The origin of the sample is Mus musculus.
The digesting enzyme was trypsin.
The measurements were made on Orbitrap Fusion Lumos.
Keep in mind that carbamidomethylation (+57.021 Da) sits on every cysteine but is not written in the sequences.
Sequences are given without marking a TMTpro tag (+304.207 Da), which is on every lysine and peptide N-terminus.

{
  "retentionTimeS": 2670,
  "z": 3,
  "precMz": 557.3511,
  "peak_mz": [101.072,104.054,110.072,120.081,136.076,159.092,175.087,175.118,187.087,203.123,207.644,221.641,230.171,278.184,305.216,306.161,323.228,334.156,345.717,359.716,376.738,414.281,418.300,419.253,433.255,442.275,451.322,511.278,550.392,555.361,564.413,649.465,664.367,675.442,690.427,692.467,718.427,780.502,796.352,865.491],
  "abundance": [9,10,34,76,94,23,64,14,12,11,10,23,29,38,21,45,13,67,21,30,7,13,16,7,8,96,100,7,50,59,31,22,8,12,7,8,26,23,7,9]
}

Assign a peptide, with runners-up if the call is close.
1. HLYFLQLK (0.99)

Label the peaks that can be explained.
451.322 = y1; 564.413 = y2; 692.467 = y3; 442.275 = b1; 221.641 = b1^2+; 555.361 = b2; 278.184 = b2^2+; 718.427 = b3; 359.716 = b3^2+; 865.491 = b4; 433.255 = b4^2+; 675.442 = y3-17; 414.281 = a1; 690.427 = a3; 101.072 = imm(Q); 110.072 = imm(H); 120.081 = imm(F); 136.076 = imm(Y); 305.216 = intact tag

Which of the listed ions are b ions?
b1, b2, b3 and b4.

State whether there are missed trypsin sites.
No, none.

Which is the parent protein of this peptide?
Tyrosine-protein phosphatase non-receptor type 3 (Ptpn3, A2ALK8), residues 124 to 131.

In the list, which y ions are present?
y1, y2 and y3.